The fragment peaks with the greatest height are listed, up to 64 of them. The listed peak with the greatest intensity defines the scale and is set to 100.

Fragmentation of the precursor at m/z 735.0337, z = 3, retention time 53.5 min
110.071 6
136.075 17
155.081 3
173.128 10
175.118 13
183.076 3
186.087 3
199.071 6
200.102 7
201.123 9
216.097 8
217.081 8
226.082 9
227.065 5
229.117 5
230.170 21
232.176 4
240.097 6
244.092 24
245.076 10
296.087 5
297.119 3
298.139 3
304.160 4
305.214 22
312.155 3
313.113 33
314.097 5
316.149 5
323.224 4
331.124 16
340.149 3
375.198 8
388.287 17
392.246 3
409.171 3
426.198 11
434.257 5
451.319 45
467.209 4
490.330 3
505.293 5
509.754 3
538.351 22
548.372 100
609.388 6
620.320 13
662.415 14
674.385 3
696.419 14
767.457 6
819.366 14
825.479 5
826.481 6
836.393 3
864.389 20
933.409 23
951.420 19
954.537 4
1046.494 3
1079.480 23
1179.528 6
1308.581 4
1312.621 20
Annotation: internal SLD-H2O 298.139, whole tag 305.214, internal SLD 316.149, b(1) 434.257, y(1) 451.319, b(2) 505.293, y(2) 538.351, y(3) 609.388, b(3) 620.320, y(4) 696.419, y(5) 767.457, a(5) 836.393, b(5) 864.389, b(6)-H2O 933.409, b(6) 951.420, b(7)-H2O 1046.494, b(8) 1179.528, b(9) 1308.581
First choice: (+304.21)-EADDESLDEQASASK(+304.21)
Conf.: 99%
Modified residues: a TMTpro tag on the N-terminus and a TMTpro tag on K15
Formula: C78[13C]14H149N19[15N]4O38
Precursor error: +0.4 ppm
Bonds covered: 12 of 14
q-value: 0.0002
Taxon: Mus musculus
Measured neutral mass: 2202.079 Da
Order taken from the database: D4-E5, L7-D8

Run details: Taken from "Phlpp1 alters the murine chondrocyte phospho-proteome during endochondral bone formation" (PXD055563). This sample is of Mus musculus origin. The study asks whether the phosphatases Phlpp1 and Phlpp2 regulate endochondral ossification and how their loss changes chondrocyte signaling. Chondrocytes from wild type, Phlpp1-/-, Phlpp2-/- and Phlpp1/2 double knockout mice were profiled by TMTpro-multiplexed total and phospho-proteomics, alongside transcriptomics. Experimental condition: material: chondrocytes; extract: total protein (unenriched); fraction: 04. Enzyme used for proteolysis: trypsin. Spectrometer: Orbitrap Fusion Lumos.